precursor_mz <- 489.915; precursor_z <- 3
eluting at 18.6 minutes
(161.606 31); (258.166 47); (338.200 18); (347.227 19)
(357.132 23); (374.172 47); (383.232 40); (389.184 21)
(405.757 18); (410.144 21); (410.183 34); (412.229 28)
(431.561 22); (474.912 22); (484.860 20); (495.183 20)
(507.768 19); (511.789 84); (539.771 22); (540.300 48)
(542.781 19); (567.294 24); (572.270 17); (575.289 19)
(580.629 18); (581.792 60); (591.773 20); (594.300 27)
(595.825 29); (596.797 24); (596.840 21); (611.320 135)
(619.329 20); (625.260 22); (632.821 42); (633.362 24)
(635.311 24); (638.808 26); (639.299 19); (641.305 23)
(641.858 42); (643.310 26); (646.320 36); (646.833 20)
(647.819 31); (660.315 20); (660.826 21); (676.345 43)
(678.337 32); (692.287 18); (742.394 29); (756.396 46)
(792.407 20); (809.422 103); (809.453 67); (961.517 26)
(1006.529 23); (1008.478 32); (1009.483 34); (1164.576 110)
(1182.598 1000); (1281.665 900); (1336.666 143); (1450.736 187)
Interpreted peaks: 611.320 y5, 809.422 y7 +PT, 1182.598 y10 +C[Carbamidomethyl]GR, 1281.665 y11 +V, 410.183 y3-NH3, 594.300 y5-NH3, 792.407 y7-NH3, 1164.576 y10-H2O, 632.821 y11-NH3²⁺, 641.305 b5-H2O, 638.808 b11-NH3²⁺, 383.232 int PTAL, 412.229 int GRPT, 635.311 int PTALHD
Sequence: WVC[Carbamidomethyl]GRPTALHDR (high)
Molecular formula: C63H98N22O17S
Theoretical neutral mass: 1466.7201 Da
Share of listed intensity explained: 59%
Bond coverage: 4 of 11
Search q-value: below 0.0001
Order not shown by the fragments: C3-R5, P6-T7, A8-R12

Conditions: Biological source: Arabidopsis thaliana. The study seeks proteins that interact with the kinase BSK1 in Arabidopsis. The sample: material: seedlings; time: 10 days; extract: anti-GFP immunoprecipitation. For digestion, trypsin was used. Instrument and fragmentation method: timsTOF Pro, CID.